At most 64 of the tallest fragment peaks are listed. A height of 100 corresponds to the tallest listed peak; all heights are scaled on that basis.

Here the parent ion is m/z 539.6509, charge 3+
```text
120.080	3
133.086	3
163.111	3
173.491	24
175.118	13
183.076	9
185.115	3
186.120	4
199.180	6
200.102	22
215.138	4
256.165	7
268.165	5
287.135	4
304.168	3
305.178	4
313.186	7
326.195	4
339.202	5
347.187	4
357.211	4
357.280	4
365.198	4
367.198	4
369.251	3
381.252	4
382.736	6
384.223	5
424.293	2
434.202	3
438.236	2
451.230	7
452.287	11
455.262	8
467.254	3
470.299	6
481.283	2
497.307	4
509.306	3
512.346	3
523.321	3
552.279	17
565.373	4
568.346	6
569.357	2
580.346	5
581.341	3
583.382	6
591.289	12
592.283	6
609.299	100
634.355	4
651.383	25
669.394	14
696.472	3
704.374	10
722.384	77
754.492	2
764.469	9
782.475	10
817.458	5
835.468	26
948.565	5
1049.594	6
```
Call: AQLAAITLIIGTFER - 99%
Modified residues: none
Calculated monoisotopic mass: 1615.9297 Da
Precursor error: +0.7 ppm
Explained intensity: 74%
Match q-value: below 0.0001
Protein match: Vacuolar protein sorting-associated protein 35 (Vps35, Q9EQH3)
Observed mass: 1615.931 Da
Order not shown by the fragments: A1-Q2, F13-E14
Labelled peaks: 120.08: immonium F, 175.12: y1, 183.08: b2-NH3, 200.10: b2, 215.14: int. IT, 256.17: int. LAA, 287.14: y2-NH3, 313.19: b3, 357.21: int. AAIT, 367.20: b4-NH3, 369.25: int. LAAI, 384.22: b4, 434.20: y3-NH3, 438.24: b5-NH3, 451.23: y3, 455.26: b5, 552.28: y4, 568.35: b6, 591.29: y5-H2O, 592.28: y5-NH3, 609.30: y5, 651.38: b7-H2O, 669.39: b7, 704.37: y6-H2O, 722.38: y6, 764.47: b8-H2O, 782.48: b8, 817.46: y7-H2O, 835.47: y7, 948.57: y8, 1049.59: y9

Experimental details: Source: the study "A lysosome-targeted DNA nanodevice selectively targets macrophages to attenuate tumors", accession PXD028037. The sample derives from Mus musculus. The proteins were cleaved with trypsin. Which instrument and fragmentation? Orbitrap Fusion Lumos and HCD.